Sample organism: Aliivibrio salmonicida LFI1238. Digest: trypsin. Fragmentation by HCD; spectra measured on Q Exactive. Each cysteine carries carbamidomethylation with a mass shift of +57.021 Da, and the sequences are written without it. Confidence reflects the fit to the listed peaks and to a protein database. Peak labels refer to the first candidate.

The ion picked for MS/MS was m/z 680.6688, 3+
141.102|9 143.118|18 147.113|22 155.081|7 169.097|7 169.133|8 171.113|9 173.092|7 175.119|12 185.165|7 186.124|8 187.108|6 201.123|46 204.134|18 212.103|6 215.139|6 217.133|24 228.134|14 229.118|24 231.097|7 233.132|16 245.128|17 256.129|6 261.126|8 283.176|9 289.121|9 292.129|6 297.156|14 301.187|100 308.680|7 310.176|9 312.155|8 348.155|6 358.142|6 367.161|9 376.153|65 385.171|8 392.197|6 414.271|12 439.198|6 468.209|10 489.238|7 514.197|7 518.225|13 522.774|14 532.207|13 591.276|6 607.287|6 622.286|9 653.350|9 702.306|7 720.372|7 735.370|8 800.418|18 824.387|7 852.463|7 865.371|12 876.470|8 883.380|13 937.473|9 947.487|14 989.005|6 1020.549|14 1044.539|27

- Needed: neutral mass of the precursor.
  Applying (m/z − 1.00728) × 3 yields 2038.985 Da.

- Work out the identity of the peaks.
  147.113  y1
204.134  y2
301.187  y3
414.271  y4
852.463  y7
1020.549  y9
229.118  b2
376.153  b3
489.238  b4
186.124  y2-H2O
187.108  y2-NH3
283.176  y3-H2O
312.155  b3-CH4SO
358.142  b3-H2O
201.123  a2
348.155  a3
256.129  internal PGT
297.156  internal PAQ
385.171  internal PGTE
439.198  internal QYF
532.207  internal PGTEM[Oxidation]
607.287  internal PAQYF
720.372  internal PAQYFL

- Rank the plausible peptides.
  DIM[Oxidation]IPGTEM[Oxidation]PAQYFLPGK
Chance of being right: 98%
Probably mixed in: EYKDPSYLPFFTELYK (3+), giving y2 310.176, y5 653.350, y6 800.418, b7 883.380, y7 947.487, y8 1044.539